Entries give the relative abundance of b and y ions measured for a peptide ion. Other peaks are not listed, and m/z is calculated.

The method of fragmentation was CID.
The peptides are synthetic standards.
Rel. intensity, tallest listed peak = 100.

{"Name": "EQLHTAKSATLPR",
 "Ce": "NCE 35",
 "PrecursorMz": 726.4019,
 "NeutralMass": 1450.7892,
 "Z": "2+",
 "mz_values": [272.17, 385.26, 486.30, 508.25, 541.31, 557.34, 597.85, 609.30, 644.37, 661.88, 680.34, 772.47, 808.43, 843.50, 944.55, 1081.61, 1180.63, 1194.70],
 "intensity_values": [20, 10, 15, 20, 65, 20, 70, 15, 100, 25, 25, 60, 10, 70, 100, 35, 15, 10],
 "ion": ["y(2)", "y(3)", "y(4)", "b(4)", "y(10)++", "y(5)", "y(11)++", "b(5)", "y(6)", "y(12)++", "b(6)", "y(7)", "b(7)", "y(8)", "y(9)", "y(10)", "b(11)", "y(11)"]}

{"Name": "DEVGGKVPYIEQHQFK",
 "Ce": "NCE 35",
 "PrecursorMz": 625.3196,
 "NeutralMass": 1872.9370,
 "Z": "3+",
 "mz_values": [245.08, 294.18, 344.15, 391.71, 408.70, 422.24, 465.25, 529.78, 559.30, 586.28, 594.30, 595.30, 644.84, 685.35, 687.36, 708.89, 726.86, 737.40, 765.91, 782.40, 790.89, 815.44, 816.40, 864.42, 929.48, 945.47, 1058.55, 1187.59, 1189.60],
 "intensity_values": [18, 2, 4, 1, 1, 2, 3, 2, 7, 2, 2, 8, 6, 6, 7, 4, 4, 12, 100, 1, 7, 66, 21, 7, 5, 10, 3, 2, 13],
 "ion": ["b(2)", "y(2)", "b(3)", "b(8)++", "y(6)++", "y(3)", "y(7)++", "b(10)++", "y(4)", "b(6)", "b(11)++", "y(9)++", "y(10)++", "b(7)", "y(5)", "y(11)++", "b(13)++", "y(12)++", "y(13)++", "b(8)", "b(14)++", "y(14)++", "y(6)", "b(15)++", "y(7)", "b(9)", "b(10)", "b(11)", "y(9)"]}

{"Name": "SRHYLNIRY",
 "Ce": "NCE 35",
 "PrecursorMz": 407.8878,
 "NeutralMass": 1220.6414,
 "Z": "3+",
 "mz_values": [182.08, 191.10, 226.14, 244.14, 272.63, 329.18, 338.18, 339.70, 381.20, 386.20, 421.23, 442.74, 451.27, 489.76, 520.79, 544.26, 565.31, 657.35, 678.39, 841.46],
 "intensity_values": [2, 4, 2, 5, 24, 30, 8, 4, 50, 22, 6, 3, 18, 4, 3, 41, 100, 3, 18, 3],
 "ion": ["y(1)", "b(3)++", "y(3)++", "b(2)", "b(4)++", "b(5)++", "y(2)", "y(5)++", "b(3)", "b(6)++", "y(6)++", "b(7)++", "y(3)", "y(7)++", "b(8)++", "b(4)", "y(4)", "b(5)", "y(5)", "y(6)"]}

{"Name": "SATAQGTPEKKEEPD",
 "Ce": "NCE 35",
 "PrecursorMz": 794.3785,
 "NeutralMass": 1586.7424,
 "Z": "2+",
 "mz_values": [231.10, 260.12, 331.16, 360.14, 459.22, 516.24, 550.29, 565.27, 614.81, 617.28, 629.30, 664.82, 679.33, 714.34, 715.34, 727.86, 745.37, 750.86, 843.38, 874.42, 971.47, 1072.52, 1099.57, 1129.54, 1228.62, 1257.60, 1328.63, 1357.66],
 "intensity_values": [17, 2, 3, 2, 4, 4, 3, 2, 5, 22, 8, 21, 64, 6, 21, 26, 30, 5, 6, 2, 70, 10, 15, 25, 15, 1, 2, 100],
 "ion": ["y(2)", "b(3)", "b(4)", "y(3)", "b(5)", "b(6)", "b(11)++", "y(10)++", "b(12)++", "y(5)", "y(11)++", "y(12)++", "b(13)++", "b(8)", "y(13)++", "b(14)++", "y(6)", "y(14)++", "b(9)", "y(7)", "y(8)", "y(9)", "b(11)", "y(10)", "b(12)", "y(11)", "y(12)", "b(13)"]}

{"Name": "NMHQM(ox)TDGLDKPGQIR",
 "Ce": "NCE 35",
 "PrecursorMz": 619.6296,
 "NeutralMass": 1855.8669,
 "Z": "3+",
 "mz_values": [246.09, 285.67, 288.20, 349.72, 383.15, 407.23, 416.26, 437.66, 463.77, 466.17, 473.28, 492.29, 511.21, 522.72, 549.80, 570.34, 580.23, 600.32, 658.24, 673.84, 692.80, 698.43, 737.87, 759.29, 785.34, 806.40, 813.46, 841.88, 871.92, 874.32, 931.34, 983.56, 1044.42, 1159.45],
 "intensity_values": [3, 8, 3, 24, 8, 5, 3, 2, 2, 2, 10, 81, 7, 3, 5, 100, 3, 17, 3, 15, 3, 10, 36, 3, 2, 56, 12, 2, 2, 19, 5, 3, 7, 15],
 "ion": ["b(2)", "y(5)++", "y(2)", "y(6)++", "b(3)", "y(7)++", "y(3)", "b(7)++", "y(8)++", "b(8)++", "y(4)", "y(9)++", "b(4)", "b(9)++", "y(10)++", "y(5)", "b(10)++", "y(11)++", "b(5)", "y(12)++", "b(12)++", "y(6)", "y(13)++", "b(6)", "b(14)++", "y(14)++", "y(7)", "b(15)++", "y(15)++", "b(7)", "b(8)", "y(9)", "b(9)", "b(10)"]}